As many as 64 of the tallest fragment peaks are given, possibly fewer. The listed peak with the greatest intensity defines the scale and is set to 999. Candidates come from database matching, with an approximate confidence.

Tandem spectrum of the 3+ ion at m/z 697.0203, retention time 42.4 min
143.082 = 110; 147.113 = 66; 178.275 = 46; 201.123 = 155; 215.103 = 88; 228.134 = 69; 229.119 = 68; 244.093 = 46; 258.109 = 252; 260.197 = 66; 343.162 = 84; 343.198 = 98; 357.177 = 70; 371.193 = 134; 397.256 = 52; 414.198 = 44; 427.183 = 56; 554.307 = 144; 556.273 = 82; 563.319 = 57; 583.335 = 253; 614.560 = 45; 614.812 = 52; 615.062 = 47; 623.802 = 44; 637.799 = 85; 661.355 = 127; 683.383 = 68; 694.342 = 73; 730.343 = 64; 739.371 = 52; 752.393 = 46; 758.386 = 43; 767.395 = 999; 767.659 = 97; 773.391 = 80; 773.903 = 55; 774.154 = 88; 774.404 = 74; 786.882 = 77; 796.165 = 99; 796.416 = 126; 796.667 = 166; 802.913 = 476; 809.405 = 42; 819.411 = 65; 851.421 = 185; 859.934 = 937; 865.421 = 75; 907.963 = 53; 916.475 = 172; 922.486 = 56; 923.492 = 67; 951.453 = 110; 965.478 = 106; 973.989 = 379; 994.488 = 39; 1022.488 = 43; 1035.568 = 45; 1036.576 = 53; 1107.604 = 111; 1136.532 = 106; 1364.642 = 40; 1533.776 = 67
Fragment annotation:
y1	147.113
y2	260.197
y3	397.256
y4	583.335
y9	1107.604
y9++	554.307
y11++	661.355
y13	1533.776
y13++	767.395
y14++	802.913
y15++	859.934
y16++	916.475
y17++	973.989
b1	143.082
b2	258.109
b3	371.193
b5	556.273
y13-H2O++	758.386
y15-NH3++	851.421
y16-NH3++	907.963
y17-NH3++	965.478
a3	343.198
int(DI-CO)	201.123
int(DV)	215.103
int(IN)	228.134
int(DI)	229.119
int(DIN)	343.162
int(DINA)	414.198
int(PDVD)	427.183
ID: (carb)-VDINAPDVDVRGPDWHLK - good
PTMs: carbamylation on the N-terminus | Chemical formula: C92H141N27O29 | Bond coverage: 11 of 17 | Precursor neutral mass: 2088.039 Da

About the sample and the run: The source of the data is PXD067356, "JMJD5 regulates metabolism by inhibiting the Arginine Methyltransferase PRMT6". Species in the dataset: Homo sapiens and Mus musculus. Recorded for this sample: genotype: JMJD5 catalytically dead mutant. Proteins were cut into peptides with trypsin. The fragmentation method was HCD, and the measurements were made on Orbitrap Fusion Lumos.